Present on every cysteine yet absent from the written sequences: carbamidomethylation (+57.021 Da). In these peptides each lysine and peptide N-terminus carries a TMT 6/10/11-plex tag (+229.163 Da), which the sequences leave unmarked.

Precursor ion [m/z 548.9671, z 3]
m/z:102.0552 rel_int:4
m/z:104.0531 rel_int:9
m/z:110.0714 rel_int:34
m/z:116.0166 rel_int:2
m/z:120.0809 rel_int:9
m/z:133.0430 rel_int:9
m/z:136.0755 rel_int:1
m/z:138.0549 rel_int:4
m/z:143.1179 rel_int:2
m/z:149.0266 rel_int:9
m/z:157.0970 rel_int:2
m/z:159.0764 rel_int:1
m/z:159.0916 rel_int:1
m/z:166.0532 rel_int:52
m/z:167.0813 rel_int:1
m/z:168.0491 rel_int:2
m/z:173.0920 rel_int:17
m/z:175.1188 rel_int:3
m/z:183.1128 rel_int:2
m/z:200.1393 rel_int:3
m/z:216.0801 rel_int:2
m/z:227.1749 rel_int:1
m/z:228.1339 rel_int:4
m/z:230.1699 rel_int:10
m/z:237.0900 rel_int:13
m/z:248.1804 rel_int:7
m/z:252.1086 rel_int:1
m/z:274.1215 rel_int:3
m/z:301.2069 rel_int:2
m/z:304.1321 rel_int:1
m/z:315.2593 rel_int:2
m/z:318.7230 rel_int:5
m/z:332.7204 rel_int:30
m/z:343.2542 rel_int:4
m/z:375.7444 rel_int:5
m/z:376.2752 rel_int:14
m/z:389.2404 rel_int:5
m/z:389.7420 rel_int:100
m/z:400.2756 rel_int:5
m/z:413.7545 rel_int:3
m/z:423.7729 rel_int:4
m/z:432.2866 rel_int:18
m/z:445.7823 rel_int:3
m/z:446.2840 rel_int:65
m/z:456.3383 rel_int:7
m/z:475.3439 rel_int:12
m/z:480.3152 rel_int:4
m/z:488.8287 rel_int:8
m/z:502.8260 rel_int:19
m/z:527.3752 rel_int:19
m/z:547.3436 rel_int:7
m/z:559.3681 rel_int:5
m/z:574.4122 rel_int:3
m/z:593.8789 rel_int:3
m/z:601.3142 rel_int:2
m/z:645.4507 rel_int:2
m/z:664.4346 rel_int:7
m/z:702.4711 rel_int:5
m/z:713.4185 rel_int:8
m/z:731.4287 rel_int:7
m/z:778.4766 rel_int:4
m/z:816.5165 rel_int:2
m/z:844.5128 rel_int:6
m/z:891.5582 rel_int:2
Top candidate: ILAHNLILCMAM(+15.99)
Chance of being right: 80%
Also possible: ILAHNIILCMAM(+15.99) (20%)
The sequence fits with Ile and with Leu.
Fragment annotation for the first candidate: y1 at 166.0532, y2 at 237.0900, b1 at 343.2542, b2 at 456.3383, b3 at 527.3752, b4 at 664.4346, b4++ at 332.7204, b5 at 778.4766, b5++ at 389.7420, b6 at 891.5582, b6++ at 446.2840, b7++ at 502.8260, b8++ at 559.3681, y1-CH4SO at 102.0552, y2-CH4SO at 173.0920, y3-CH4SO at 304.1321, a1 at 315.2593, int. NL-CO at 200.1393, int. LI at 227.1749, int. NL at 228.1339, int. HN at 252.1086, int. LC at 274.1215, Imm-M at 104.0531, Imm-H at 110.0714, Imm-C(cam) at 133.0430, whole tag at 230.1699

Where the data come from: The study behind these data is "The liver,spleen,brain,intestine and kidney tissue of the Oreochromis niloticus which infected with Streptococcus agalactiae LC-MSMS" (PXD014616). The sample derives from Oreochromis niloticus niloticus. Recorded for this sample: fraction: 10. Enzyme used for proteolysis: trypsin. Acquisition: HCD on Q Exactive.